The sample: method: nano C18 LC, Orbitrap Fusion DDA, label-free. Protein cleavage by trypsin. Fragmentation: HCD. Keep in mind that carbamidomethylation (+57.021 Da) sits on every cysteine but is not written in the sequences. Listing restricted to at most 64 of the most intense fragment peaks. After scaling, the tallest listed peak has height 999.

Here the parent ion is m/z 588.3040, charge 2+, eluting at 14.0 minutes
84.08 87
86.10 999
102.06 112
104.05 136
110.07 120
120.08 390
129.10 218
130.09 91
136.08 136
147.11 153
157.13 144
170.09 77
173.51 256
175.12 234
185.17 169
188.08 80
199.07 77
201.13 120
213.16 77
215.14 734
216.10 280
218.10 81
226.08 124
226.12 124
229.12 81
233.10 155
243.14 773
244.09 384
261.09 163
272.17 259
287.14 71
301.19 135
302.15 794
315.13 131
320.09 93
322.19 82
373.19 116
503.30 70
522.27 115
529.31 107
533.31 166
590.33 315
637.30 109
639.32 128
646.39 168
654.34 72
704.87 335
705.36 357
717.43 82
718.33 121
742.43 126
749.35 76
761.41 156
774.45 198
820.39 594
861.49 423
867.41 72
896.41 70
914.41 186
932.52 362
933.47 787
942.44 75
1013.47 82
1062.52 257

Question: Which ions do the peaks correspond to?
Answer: 86.10 -> imm(L/I), 933.47 -> y8, 243.14 -> b2, 215.14 -> a2, 820.39 -> y7, 705.36 -> y6, 590.33 -> y5, 1062.52 -> y9, 175.12 -> y1, 102.06 -> imm(E), 503.30 -> y4

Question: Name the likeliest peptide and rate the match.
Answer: IEIDDSTNLR
How sure: very strong
Also possible: none in contention